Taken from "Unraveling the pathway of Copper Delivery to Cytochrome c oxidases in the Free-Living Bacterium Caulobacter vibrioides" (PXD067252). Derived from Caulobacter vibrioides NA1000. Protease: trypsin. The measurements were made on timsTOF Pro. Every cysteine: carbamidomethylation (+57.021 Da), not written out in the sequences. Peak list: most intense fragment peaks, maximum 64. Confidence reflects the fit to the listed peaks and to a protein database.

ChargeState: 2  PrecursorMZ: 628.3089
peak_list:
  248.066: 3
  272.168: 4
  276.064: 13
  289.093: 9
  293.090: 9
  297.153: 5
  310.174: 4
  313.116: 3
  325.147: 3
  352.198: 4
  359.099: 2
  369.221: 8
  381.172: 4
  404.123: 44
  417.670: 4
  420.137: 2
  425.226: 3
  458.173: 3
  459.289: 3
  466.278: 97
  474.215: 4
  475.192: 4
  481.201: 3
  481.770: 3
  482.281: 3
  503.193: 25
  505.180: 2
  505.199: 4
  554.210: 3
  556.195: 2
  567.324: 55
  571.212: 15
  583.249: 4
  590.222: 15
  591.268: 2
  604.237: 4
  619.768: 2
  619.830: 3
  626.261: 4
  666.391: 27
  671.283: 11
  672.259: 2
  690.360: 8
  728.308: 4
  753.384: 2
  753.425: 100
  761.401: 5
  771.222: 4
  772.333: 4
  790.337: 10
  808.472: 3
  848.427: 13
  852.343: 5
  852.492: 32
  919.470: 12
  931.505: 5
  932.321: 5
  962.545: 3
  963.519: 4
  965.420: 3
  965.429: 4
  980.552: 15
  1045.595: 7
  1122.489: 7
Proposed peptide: DCQVSVTPPPR
Probability: 0.99
Lower-ranked matches: none
Chemical formula: C52H86N16O18S
Theoretical neutral mass: 1254.6027 Da
Precursor mass error: +0.5 ppm
Intensity explained: 71%
Source protein: Conserved hypothetical membrane protein (CCNA_03532, A0A0H3CDJ6)
Location: 572-582
Taxon: Caulobacter vibrioides
Measured neutral mass: 1254.603 Da
Residues the ladder does not order: D1-C2, P10-R11
Assigned peaks:
y7: 753.43
y4: 466.28
y5: 567.32
b3: 404.12
y8: 852.49
y6: 666.39
b4: 503.19
y9: 980.55
b5: 590.22
b2: 276.06
b6-H2O: 671.28
b7: 790.34
y3: 369.22
y9-NH3: 963.52
b7-H2O: 772.33
a4: 475.19
y2: 272.17
y3-NH3: 352.20
y9-H2O 2+: 481.77
y9-H2O: 962.55
a2: 248.07
b6-NH3: 672.26
Likely also present: HTHGTGCTLASACAAGLAK, 3+, precursor 628.63. Ions: y5 459.29, y7 690.36, y8 761.40, y9 848.43, b8 852.34, y10 919.47, b9 965.42